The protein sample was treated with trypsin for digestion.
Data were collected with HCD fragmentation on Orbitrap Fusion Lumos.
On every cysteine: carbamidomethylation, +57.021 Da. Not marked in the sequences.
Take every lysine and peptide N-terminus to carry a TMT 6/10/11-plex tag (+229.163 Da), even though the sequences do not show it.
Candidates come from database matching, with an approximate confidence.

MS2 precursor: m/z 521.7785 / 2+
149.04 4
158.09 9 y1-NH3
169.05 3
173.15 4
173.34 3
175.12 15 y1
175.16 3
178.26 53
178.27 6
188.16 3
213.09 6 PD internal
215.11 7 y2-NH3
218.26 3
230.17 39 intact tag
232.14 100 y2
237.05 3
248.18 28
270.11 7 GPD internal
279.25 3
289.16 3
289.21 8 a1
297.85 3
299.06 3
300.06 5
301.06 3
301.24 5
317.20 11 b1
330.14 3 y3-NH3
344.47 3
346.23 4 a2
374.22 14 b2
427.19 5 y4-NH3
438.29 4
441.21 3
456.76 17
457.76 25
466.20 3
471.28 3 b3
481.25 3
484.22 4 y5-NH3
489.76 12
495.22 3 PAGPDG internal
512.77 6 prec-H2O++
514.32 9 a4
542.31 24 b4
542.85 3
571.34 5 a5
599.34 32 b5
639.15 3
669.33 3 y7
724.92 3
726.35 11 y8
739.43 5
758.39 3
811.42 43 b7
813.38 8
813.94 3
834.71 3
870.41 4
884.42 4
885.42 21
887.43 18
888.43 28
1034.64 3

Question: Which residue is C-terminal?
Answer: Arginine, written R.

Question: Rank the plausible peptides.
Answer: SGPAGPDGR
Certainty: very high, 99%

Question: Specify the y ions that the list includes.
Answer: y1, y2, y7 and y8.

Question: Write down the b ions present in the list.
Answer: b1, b2, b3, b4, b5 and b7.